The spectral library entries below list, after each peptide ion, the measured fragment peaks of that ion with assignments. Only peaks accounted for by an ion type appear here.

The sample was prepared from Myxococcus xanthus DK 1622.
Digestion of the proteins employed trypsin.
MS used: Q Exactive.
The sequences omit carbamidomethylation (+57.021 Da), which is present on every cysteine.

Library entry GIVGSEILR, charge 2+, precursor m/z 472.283
72.082 -> 100 <imm V>
84.045 -> 9 <imm E-H2O>
86.097 -> 77 <imm L/I>
102.055 -> 7 <imm E>
129.102 -> 14 <int VG-CO>
143.118 -> 89 <a2>
157.097 -> 6 <int VG>
171.113 -> 40 <b2>
175.119 -> 23 <y1>
288.203 -> 4 <y2>
401.287 -> 8 <y3>
617.361 -> 10 <y5>
674.383 -> 56 <y6>
773.452 -> 36 <y7>
Estimated confidence: 99%

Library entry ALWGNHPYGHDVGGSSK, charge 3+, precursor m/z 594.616
129.102 -> 44 <y1-H2O>
130.086 -> 15 <y1-NH3>
147.113 -> 22 <y1>
157.134 -> 100 <a2>
159.092 -> 100 <imm W>
185.129 -> 24 <b2>
234.145 -> 13 <y2>
309.130 -> 17 <int GNH>
435.221 -> 28 <y5>
495.211 -> 22 <int WGNH>
534.289 -> 32 <y6>
552.264 -> 17 <y11^2>
588.940 -> 14 <precursor-NH3^3>
620.795 -> 10 <y12^2>
649.317 -> 19 <y7>
669.304 -> 13 <y13-NH3^2>
706.319 -> 31 <y14^2>
790.847 -> 10 <y15-NH3^2>
799.358 -> 45 <y15^2>
843.394 -> 12 <y9>
1103.512 -> 56 <y11>
Estimated confidence: 99%

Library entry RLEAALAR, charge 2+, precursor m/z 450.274
84.045 -> 8 <imm E-H2O>
86.097 -> 79 <imm L/I>
112.087 -> 22 <imm R-NH3>
157.109 -> 11 <y1-H2O>
158.092 -> 26 <y1-NH3>
175.119 -> 100 <y1>
229.130 -> 13 <y2-NH3>
441.762 -> 60 <precursor-NH3^2>
501.314 -> 8 <y5>
541.310 -> 11 <b5>
626.404 -> 7 <a6>
630.358 -> 11 <y6>
654.396 -> 17 <b6>
697.437 -> 9 <a7>
725.429 -> 13 <b7>
743.442 -> 11 <y7>
Estimated confidence: 99%

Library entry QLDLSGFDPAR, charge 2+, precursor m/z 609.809
86.097 -> 100 <imm L/I>
101.071 -> 15 <a1>
120.081 -> 45 <imm F>
169.096 -> 6 <int PA>
175.119 -> 29 <y1>
201.124 -> 15 <int LS>
214.155 -> 27 <a2>
224.139 -> 9 <b2-H2O>
225.124 -> 11 <b2-NH3>
242.151 -> 6 <b2>
326.181 -> 9 <y3-NH3>
339.167 -> 17 <b3-H2O>
340.151 -> 12 <b3-NH3>
343.209 -> 99 <y3>
357.176 -> 9 <b3>
458.234 -> 5 <y4>
600.802 -> 20 <precursor-H2O^2>
662.324 -> 30 <y6>
749.357 -> 38 <y7>
858.395 -> 13 <b8-H2O>
862.438 -> 12 <y8>
977.470 -> 28 <y9>
Estimated confidence: 99%